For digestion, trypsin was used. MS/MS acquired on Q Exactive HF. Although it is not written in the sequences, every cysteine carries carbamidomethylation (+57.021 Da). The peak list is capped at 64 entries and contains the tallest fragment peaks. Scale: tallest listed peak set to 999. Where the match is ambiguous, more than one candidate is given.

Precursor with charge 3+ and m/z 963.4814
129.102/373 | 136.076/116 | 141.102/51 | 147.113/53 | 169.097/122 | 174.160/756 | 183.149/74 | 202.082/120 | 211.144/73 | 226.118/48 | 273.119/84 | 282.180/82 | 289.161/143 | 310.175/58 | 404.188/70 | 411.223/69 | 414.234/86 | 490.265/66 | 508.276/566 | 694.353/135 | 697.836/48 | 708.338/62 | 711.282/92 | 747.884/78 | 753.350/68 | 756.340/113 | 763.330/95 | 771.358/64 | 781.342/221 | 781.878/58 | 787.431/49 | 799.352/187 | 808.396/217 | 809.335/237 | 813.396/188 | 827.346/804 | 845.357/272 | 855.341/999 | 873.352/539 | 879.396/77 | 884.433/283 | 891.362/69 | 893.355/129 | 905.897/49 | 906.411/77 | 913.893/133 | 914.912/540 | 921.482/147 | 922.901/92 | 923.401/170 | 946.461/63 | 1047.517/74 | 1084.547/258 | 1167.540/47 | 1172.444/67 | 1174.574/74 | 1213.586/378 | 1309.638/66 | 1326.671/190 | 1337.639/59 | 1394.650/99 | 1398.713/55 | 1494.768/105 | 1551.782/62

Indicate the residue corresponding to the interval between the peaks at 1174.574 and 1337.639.
Difference 163.065, in line with tyrosine (Y) (residue mass 163.063).

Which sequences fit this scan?
SNASTM(+15.99)KPILDYGPAIEYLNWPTYK
Probability correct: 99%
Other candidates: none

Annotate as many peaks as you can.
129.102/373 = y1-H2O | 136.076/116 = Y immonium | 141.102/51 = unknown | 147.113/53 = y1 | 169.097/122 = unknown | 174.160/756 = unknown | 183.149/74 = unknown | 202.082/120 = b2 | 211.144/73 = unknown | 226.118/48 = GPA internal | 273.119/84 = b3 | 282.180/82 = PAI internal | 289.161/143 = unknown | 310.175/58 = y2 | 404.188/70 = unknown | 411.223/69 = y3 | 414.234/86 = unknown | 490.265/66 = y4-H2O | 508.276/566 = y4 | 694.353/135 = y5 | 697.836/48 = b13++ | 708.338/62 = unknown | 711.282/92 = unknown | 747.884/78 = y12++ | 753.350/68 = unknown | 756.340/113 = unknown | 763.330/95 = unknown | 771.358/64 = unknown | 781.342/221 = unknown | 781.878/58 = b15++ | 787.431/49 = unknown | 799.352/187 = unknown | 808.396/217 = y6 | 809.335/237 = unknown | 813.396/188 = unknown | 827.346/804 = unknown | 845.357/272 = unknown | 855.341/999 = unknown | 873.352/539 = unknown | 879.396/77 = unknown | 884.433/283 = unknown | 891.362/69 = unknown | 893.355/129 = unknown | 905.897/49 = unknown | 906.411/77 = unknown | 913.893/133 = unknown | 914.912/540 = unknown | 921.482/147 = y7 | 922.901/92 = unknown | 923.401/170 = unknown | 946.461/63 = b9 | 1047.517/74 = unknown | 1084.547/258 = y8 | 1167.540/47 = unknown | 1172.444/67 = unknown | 1174.574/74 = b11 | 1213.586/378 = y9 | 1309.638/66 = y10-NH3 | 1326.671/190 = y10 | 1337.639/59 = b12 | 1394.650/99 = b13 | 1398.713/55 = unknown | 1494.768/105 = y12 | 1551.782/62 = y13

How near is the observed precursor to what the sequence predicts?
Calc. m/z 963.4774, error +4.2 ppm.

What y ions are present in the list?
y1, y2, y3, y4, y5, y6, y7, y8, y9, y10, y12 and y13.